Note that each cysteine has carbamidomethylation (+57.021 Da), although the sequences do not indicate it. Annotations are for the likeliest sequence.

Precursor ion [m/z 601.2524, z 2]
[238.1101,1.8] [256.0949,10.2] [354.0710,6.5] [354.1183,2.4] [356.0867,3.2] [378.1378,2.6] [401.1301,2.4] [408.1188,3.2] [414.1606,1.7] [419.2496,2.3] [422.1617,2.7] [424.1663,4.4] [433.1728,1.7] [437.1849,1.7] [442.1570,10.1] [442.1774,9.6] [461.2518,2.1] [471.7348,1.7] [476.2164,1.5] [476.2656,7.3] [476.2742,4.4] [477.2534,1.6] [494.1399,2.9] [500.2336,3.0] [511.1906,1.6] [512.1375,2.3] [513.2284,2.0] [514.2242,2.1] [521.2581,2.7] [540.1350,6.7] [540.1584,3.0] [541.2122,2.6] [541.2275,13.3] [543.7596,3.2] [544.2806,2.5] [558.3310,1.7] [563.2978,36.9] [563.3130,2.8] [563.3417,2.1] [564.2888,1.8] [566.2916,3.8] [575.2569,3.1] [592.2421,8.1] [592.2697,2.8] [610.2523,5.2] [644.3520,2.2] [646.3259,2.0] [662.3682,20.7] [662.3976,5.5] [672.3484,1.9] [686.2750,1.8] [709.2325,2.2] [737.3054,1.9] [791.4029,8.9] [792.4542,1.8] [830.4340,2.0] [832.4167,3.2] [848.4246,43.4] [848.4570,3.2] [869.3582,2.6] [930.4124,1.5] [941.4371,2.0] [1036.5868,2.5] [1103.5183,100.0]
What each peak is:
m/z 256.09: b3-H3PO4
m/z 354.07: b3
m/z 419.25: y3
m/z 442.16: b5-H3PO4
m/z 476.27: y4
m/z 512.14: a5
m/z 540.14: b5
m/z 541.23: b6-H3PO4
m/z 563.30: y5
m/z 592.24: p-H2O++
m/z 644.35: y6-H2O
m/z 662.37: y6
m/z 791.40: y7
m/z 848.42: y8
Shortlist: {"S[+79.9663]GEGEVSGLMR": "99%"}
Modified residues: phosphorylation on S1
Formula: C44H77N14O21PS
Monoisotopic mass: 1200.4846 Da
Explained intensity: 44%
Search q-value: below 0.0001
Source protein: Transcription intermediary factor 1-beta (TRIM28, Q13263)

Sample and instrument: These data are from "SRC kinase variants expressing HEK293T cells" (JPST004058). The analysed material came from Homo sapiens. Cleaved with trypsin.